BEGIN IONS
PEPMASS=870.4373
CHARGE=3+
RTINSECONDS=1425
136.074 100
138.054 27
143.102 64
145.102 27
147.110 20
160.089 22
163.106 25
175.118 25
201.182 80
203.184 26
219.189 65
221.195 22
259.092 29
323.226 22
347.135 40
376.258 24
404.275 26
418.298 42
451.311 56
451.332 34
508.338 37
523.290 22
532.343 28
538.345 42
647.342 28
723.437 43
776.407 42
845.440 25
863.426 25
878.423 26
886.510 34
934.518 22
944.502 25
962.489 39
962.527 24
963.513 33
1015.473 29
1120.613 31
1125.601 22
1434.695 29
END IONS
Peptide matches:
1) [iTRAQ8plex]-INDESVYNSYYAYGQSK[iTRAQ8plex] 99%
Modifications: an iTRAQ 8-plex tag on the N-terminus and an iTRAQ 8-plex tag on K17 | Error: -0.2 ppm | Matched intensity: 39% | Backbone bonds with an ion: 10 of 16 | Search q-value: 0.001 | Protein: Short-chain dehydrogenase TIC 32 (Ahy_B03g064159, A0A444ZYT4) | Residues: 186-202
Fragment ions: 136.07 (Imm-Y), 451.31 (y1), 723.44 (y4), 418.30 (b1), 538.35 (y2), 776.41 (b4), 886.51 (y5), 1120.61 (y7), 532.34 (b2), 845.44 (b5-H2O), 863.43 (b5), 944.50 (b6-H2O), 962.53 (b6), 934.52 (a6)

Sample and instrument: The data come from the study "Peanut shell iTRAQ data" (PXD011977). The sample comes from Arachis hypogaea. The peptides result from digestion with trypsin. These spectra were measured on TripleTOF 5600.